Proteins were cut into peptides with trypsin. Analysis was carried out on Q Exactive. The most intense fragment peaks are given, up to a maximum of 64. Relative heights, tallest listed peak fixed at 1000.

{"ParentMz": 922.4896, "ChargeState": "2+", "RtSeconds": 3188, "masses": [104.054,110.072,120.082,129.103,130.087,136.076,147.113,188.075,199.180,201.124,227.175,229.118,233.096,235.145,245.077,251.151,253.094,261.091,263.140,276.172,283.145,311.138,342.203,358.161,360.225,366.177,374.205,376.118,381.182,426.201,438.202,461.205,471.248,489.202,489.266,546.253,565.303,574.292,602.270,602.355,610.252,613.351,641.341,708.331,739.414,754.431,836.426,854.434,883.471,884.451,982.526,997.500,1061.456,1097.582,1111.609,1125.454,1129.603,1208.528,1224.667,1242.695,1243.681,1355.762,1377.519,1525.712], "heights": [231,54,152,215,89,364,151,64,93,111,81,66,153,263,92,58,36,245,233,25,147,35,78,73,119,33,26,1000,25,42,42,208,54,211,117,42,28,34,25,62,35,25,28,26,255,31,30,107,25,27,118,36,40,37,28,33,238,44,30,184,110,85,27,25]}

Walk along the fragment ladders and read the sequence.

Precursor: m/z 922.4896; charge: 2+; neutral mass: 1842.965 Da.

y series from the C-terminal end, starting value H2O + H+ (19.018):
y1 147.113: +128.095 = K
y? 360.225: +213.112 = a gap (could be G + R, or N + V, in either order)
y? 489.266: +129.041 = E
y? 602.355: +113.089 = L/I
y? 739.414: +137.059 = H
y? 854.434: +115.020 = D
y? 982.526: +128.092 = K
y? 1129.603: +147.077 = F
y? 1242.695: +113.092 = L/I
y? 1355.762: +113.067 = L/I
Final y -> MH+: 488.21 = a gap (residues unknown)

With a proton (1.007) as the starting point, the b ladder from the N-terminus reads:
b2 261.091: +260.084 = a gap (could be E + M, in either order)
b3 376.118: +115.027 = D
b4 489.202: +113.084 = L/I

Sequence with mass gaps: [gap 260.084]DLLLFKDHLE[gap 213.112]K. Any L could be I.

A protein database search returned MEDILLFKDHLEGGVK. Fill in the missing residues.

260.084 = ME (calculated 260.083)
213.112 = GGV (calculated 213.111)
The whole peptide comes to 1842.955 Da, against 1842.965 measured.

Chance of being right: 0.99
Peak annotations:
| m/z | ion |
|---|---|
| 376.118 | b3+ |
| 739.414 | y7+ |
| 261.091 | b2+ |
| 1129.603 | y10+ |
| 104.054 | imm(M) |
| 129.103 | y1-H2O+ |
| 489.202 | b4+ |
| 461.205 | a4+ |
| 1242.695 | y11+ |
| 233.096 | a2+ |
| 120.082 | imm(F) |
| 147.113 | y1+ |
| 360.225 | y4+ |
| 982.526 | y9+ |
| 489.266 | y5+ |
| 201.124 | int(DI-CO) |
| 854.434 | y8+ |
| 199.180 | int(IL-CO) |
| 245.077 | int(ED) |
| 130.087 | y1-NH3+ |
| 1355.762 | y12+ |
| 227.175 | int(IL) |
| 342.203 | int(DIL) |
| 358.161 | int(EDI) |
| 229.118 | int(DI) |
| 602.355 | y6+ |
| 251.151 | int(HL) |
| 471.248 | y5-H2O+ |
| 110.072 | imm(H) |
| 253.094 | int(DH) |
| 366.177 | int(DHL) |
| 1224.667 | y11-H2O+ |
| 836.426 | y8-H2O+ |
| 1111.609 | y10-H2O+ |
| 565.303 | y10++ |
| 276.172 | int(FK) |